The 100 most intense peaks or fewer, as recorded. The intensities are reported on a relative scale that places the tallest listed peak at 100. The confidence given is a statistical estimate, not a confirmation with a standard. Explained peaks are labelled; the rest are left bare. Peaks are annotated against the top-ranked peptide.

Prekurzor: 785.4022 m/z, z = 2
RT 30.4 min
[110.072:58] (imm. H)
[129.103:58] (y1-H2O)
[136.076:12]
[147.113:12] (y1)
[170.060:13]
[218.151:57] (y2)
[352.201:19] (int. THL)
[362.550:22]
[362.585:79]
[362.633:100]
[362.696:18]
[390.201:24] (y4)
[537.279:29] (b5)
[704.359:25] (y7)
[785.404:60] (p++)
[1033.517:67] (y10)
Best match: NATHLTIDSNIGDAK
Confidence: 0.90
Modifications: none
Chemical formula: C65H108N20O25
Error: +6.6 ppm
Share of listed intensity explained: 63%
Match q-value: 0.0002
Protein match: Cytosol aminopeptidase (lap, Q5V9F0)
Position in protein: 129-143
Taxon: Dictyostelium discoideum
Stretches of unproven order: N1-L5, T6-D8, S9-I11, G12-D13

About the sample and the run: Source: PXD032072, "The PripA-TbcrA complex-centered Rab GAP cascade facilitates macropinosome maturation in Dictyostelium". Organism: Dictyostelium discoideum. Protein cleavage by trypsin. Measured on Q Exactive (HCD).